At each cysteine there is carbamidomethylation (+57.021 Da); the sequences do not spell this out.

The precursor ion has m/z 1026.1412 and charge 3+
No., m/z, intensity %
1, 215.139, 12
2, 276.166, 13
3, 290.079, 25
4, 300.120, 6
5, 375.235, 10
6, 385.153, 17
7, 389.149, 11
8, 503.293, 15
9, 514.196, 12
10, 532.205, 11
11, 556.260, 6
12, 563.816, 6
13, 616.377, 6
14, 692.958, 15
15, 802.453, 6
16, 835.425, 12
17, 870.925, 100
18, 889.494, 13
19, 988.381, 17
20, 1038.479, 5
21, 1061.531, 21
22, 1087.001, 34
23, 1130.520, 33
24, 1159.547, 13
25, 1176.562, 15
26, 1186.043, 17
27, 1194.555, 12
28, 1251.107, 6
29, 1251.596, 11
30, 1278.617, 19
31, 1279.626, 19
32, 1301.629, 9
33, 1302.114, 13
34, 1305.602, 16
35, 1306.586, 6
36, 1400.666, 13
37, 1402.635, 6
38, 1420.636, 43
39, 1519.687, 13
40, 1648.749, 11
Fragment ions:
ion	m/z
y11	1400.666
y14^2 +PSR	870.925
y17^2 +GYD	1038.479
y18^2 +P	1087.001
y19^2 +S	1130.520
y20^2 +Q	1194.555
y21^2 +L	1251.107
y22^2 +T	1301.629
y20-17^2	1186.043
internal DPS	300.120
Peptide call: GEASETLQSPGYDPSRPESFFQQSFQR picked at isotope +1
Confidence: 90%
Modifications: none
Calculated monoisotopic mass: 3074.4006 Da
Matched intensity: 36%
Bonds covered: 8 of 26
Protein match: Membrane-associated tyrosine- and threonine-specific cdc2-inhibitory kinase (PKMYT1, Q99640)
Residues: 86-112
Organism: Homo sapiens

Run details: The sample was taken from Homo sapiens. Sample details: strain: RT-112; material: cultured cells; genotype: empty vector control; health: urothelial carcinoma; medium: DMEM GlutaMAX with 10% fetal calf serum. Peptides were produced with trypsin as the protease. Peptides were fragmented with HCD and the spectra were recorded on Q Exactive.